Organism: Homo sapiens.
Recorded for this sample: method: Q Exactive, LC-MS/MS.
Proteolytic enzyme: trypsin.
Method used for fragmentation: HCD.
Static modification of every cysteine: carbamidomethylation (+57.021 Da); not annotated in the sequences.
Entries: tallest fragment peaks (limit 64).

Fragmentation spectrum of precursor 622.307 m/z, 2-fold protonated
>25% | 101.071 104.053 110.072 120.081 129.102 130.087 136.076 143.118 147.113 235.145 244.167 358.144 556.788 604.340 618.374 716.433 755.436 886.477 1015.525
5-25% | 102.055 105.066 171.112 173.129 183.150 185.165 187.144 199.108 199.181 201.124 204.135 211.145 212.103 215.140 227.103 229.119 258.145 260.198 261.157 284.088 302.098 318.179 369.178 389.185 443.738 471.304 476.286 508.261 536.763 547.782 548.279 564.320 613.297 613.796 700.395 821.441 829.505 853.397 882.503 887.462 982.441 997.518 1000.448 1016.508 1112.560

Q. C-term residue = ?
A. Lysine (K)

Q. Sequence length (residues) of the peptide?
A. A total of 10 residues.

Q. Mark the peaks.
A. 147.113 = y1 +K, 244.167 = y2 +P, 471.304 = y4 +RA, 618.374 = y5 +F, 755.436 = y6 +H, 886.477 = y7 +M, 443.738 = y7^2, 1015.525 = y8 +E, 508.261 = y8^2, 1112.560 = y9 +P, 556.788 = y9^2, 358.144 = b3 +MPE, 1000.448 = b8, 129.102 = y1-H2O, 130.087 = y1-NH3, 997.518 = y8-H2O, 547.782 = y9-H2O^2, 548.279 = y9-NH3^2, 982.441 = b8-H2O, 613.297 = parent-H2O^2, 613.796 = parent-NH3^2, 199.108 = int. PE-CO, 227.103 = int. PE, 102.055 = Imm-E, 104.053 = Imm-M, 110.072 = Imm-H, 120.081 = Imm-F

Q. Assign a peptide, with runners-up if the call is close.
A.
* MPEMHFRAPK | 99%

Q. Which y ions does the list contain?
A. y1, y2, y4, y5, y6, y7, y8 and y9.

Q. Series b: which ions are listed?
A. b3 and b8.

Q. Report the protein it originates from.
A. Neuroblast differentiation-associated protein AHNAK (AHNAK, Q09666), residues 1057 to 1066.